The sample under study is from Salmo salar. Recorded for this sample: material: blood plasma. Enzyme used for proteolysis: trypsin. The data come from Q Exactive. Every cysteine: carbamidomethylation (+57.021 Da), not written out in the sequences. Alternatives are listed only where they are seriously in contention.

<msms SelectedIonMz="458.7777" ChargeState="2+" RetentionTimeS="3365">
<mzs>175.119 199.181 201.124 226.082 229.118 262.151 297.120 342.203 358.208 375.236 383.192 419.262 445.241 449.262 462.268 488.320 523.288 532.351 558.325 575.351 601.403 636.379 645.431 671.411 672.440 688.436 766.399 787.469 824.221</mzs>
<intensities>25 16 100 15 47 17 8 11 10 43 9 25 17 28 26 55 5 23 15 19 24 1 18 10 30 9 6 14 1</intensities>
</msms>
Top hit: no confident match
Precursor neutral mass: 915.541 Da